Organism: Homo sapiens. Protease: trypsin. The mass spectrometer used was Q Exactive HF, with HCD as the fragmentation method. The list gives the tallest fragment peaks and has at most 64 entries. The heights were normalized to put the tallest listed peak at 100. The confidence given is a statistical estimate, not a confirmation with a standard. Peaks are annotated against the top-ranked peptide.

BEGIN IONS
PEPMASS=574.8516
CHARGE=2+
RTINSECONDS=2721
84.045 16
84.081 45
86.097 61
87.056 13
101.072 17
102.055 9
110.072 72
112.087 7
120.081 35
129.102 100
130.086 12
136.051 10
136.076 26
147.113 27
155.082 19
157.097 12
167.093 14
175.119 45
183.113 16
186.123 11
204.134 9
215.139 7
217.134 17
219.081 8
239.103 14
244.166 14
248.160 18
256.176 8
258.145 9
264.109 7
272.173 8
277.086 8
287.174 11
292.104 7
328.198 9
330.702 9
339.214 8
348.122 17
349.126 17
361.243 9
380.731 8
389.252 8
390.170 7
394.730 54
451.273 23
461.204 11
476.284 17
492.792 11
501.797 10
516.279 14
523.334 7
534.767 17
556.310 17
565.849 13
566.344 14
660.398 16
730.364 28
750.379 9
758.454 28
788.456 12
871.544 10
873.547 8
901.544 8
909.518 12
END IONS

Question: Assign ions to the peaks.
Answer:
  84.045 Q-NH3 immonium
  84.081 K-NH3 immonium
  86.097 L/I immonium
  101.072 Q immonium
  110.072 H immonium
  112.087 R-NH3 immonium
  129.102 y1-H2O
  130.086 y1-NH3
  147.113 y1
  248.160 y2
  256.176 b2
  330.702 b6++
  361.243 y3
  394.730 b7++
  451.273 b8++
  492.792 b9-H2O++
  501.797 b9++
  523.334 b5
  565.849 prec-H2O++
  566.344 prec-NH3++
  660.398 b6
  788.456 b7
  873.547 a8
  901.544 b8

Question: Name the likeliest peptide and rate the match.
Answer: RVPGLHQLTK - near certain, 99%

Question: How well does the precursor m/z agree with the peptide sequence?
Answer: The m/z calculates to 574.8486, so the error is +5.3 ppm.

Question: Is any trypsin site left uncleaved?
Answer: 1, C-terminal to R1.

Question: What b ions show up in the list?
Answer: b2, b5, b6, b7, b8 and b9.

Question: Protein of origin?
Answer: Ribonuclease P protein subunit p25-like protein (RPP25L, Q8N5L8), residues 77 to 86.